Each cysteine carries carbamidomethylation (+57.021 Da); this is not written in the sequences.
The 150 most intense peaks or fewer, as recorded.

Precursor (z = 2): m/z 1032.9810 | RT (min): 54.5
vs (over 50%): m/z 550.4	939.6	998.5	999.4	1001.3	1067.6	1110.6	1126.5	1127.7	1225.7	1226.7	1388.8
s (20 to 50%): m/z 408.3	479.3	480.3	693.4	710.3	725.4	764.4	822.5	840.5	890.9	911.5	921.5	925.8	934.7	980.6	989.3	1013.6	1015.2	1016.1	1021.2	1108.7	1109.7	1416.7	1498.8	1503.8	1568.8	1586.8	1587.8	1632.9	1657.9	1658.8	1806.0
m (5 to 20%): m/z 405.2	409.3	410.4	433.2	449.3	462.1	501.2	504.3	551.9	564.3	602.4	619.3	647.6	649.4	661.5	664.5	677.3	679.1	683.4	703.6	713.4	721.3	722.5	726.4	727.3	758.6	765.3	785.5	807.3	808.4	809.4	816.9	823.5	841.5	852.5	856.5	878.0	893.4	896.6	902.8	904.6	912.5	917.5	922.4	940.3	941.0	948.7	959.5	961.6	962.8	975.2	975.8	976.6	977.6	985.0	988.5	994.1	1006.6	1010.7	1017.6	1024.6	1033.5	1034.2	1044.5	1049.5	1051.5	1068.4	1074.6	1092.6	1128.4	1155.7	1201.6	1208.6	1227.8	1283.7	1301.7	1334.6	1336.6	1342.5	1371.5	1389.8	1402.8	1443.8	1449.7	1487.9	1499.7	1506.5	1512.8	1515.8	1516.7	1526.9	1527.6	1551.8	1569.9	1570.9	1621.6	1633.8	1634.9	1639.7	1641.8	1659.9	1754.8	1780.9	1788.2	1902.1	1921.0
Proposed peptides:
  ITAFEDYVQSM(+15.99)DVAAFNK: near certain, 99%
Elemental formula: C92H137N21O31S
Error: -1.7 ppm
Intensity explained: 44%
Cleavages seen: 13 of 17
From protein: Elongation factor 1-beta (EEF1B2, A0A8P0TTN3)
Position in protein: 237-254
Observed mass: 2063.947 Da
Order not shown by the fragments: T2-F4, F16-K18
Peak annotations:
mz,ion
405.2,a4
408.3,y3
433.2,b4
479.3,y4
550.4,y5
649.4,y6
677.3,b6
764.4,y7
765.3,y7 13C
816.9,y14++
822.5,b7-H2O
823.5,b7-H2O 13C
840.5,b7
841.5,b7 13C
911.5,y8
912.5,y8 13C
921.5,b8-H2O
922.4,b8-H2O 13C
939.6,b8
976.6,y17++
998.5,y9
999.4,y9 13C
1049.5,b9-H2O
1067.6,b9
1068.4,b9 13C
1126.5,y10
1208.6,y11-NH3
1225.7,y11
1226.7,y11 13C
1283.7,b11-H2O
1301.7,b11
1388.8,y12
1389.8,y12 13C
1416.7,b12
1503.8,y13
1515.8,b13
1568.8,b14-H2O
1569.9,b14-H2O 13C
1586.8,b14
1632.9,y14
1633.8,y14 13C
1657.9,b15
1658.8,b15 13C

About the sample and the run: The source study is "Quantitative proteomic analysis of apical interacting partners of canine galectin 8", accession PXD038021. Source organism: Canis lupus familiaris. Experimental condition: treatment: GST-galectin 8 pull-down; extract: apical biotinylation and two-step affinity purification. The peptides come from proteins digested with trypsin. Spectra from LTQ Orbitrap Elite, fragmentation method CID. The fragment scans are low resolution (about ±0.5 m/z).